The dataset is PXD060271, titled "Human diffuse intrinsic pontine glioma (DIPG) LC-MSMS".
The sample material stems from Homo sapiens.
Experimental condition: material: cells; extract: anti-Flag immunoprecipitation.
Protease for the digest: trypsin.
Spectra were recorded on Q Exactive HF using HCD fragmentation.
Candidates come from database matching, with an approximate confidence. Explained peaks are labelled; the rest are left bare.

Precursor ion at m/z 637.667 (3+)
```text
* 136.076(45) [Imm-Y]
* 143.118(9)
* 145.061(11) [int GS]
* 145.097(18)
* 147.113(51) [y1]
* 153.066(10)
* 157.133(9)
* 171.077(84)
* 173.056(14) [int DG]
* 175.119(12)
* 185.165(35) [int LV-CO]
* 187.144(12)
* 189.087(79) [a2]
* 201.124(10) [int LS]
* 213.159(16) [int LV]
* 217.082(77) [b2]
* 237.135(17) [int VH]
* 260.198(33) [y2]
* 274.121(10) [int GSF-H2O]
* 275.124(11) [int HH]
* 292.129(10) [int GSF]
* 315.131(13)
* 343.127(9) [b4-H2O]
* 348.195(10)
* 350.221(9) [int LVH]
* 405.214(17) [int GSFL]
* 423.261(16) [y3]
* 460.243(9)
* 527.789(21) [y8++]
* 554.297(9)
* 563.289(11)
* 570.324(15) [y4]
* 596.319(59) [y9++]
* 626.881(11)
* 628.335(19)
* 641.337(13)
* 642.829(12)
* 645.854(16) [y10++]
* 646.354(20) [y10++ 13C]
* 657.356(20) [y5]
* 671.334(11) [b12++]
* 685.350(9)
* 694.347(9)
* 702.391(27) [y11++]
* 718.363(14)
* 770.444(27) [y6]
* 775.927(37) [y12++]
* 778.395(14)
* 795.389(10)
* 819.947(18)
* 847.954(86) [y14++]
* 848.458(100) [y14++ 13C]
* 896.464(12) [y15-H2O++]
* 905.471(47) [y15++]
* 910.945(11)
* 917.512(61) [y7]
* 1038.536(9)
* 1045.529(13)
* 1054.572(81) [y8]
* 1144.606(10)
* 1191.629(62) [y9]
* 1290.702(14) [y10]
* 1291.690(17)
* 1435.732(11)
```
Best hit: TDGSFLVHHFLSFYLK (99%)
Mods: none
Formula: C93H131N21O23
Explained intensity: 75%
Bonds covered: 14 of 15
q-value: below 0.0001
Protein: Elongator complex protein 6 (ELP6, Q0PNE2)
Organism: Homo sapiens